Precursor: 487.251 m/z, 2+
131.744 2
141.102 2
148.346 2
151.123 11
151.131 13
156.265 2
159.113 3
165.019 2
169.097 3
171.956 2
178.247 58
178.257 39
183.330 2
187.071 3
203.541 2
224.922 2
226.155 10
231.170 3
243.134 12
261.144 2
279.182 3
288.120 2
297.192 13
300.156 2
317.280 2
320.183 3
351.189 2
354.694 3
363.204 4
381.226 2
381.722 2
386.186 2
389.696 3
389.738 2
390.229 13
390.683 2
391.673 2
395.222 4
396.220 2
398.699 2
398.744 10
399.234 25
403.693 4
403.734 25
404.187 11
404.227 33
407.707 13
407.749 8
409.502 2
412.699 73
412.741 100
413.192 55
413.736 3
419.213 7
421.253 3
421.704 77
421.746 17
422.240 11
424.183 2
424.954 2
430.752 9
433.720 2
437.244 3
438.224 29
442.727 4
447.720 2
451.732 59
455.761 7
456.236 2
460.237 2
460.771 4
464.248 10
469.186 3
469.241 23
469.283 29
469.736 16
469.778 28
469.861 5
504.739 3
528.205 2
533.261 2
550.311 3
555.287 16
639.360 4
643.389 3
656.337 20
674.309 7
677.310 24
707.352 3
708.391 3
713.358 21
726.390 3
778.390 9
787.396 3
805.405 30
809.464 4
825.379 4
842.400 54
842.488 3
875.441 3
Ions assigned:
m/z 141.102: a2
m/z 169.097: b2
m/z 187.071: int. GE
m/z 226.155: int. PK
m/z 243.134: y2-H2O
m/z 261.144: y2
m/z 279.182: b3-H2O
m/z 288.120: int. TGE
m/z 297.192: b3
m/z 300.156: y3-H2O
m/z 412.699: b9-H2O^2
m/z 413.192: b9-NH3^2
m/z 419.213: y4
m/z 421.704: b9^2
m/z 442.727: y9-H2O^2
m/z 451.732: y9^2
m/z 533.261: y5
m/z 555.287: b6
m/z 656.337: b7
m/z 677.310: y7
m/z 713.358: b8
m/z 787.396: y8-H2O
m/z 805.405: y8
m/z 825.379: b9-NH3
m/z 842.400: b9
Peptide call: APKSGNTGEL
Match confidence: 0.99
Modifications: none; Source protein: Gamma-interferon-inducible protein 16 (IFI16, Q16666); Precursor neutral mass: 972.487 Da

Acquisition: The sample was sourced from Homo sapiens. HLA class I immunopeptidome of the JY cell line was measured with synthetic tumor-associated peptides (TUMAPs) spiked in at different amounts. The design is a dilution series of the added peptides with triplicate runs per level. HLA class I peptides from JY cells, spiked with synthetic peptides; DDA LC-MS/MS with precursor range 400-650 m/z. Experimental condition: strain: JY cell line. No enzymatic digestion preceded the measurement of these peptides. Acquired with CID fragmentation.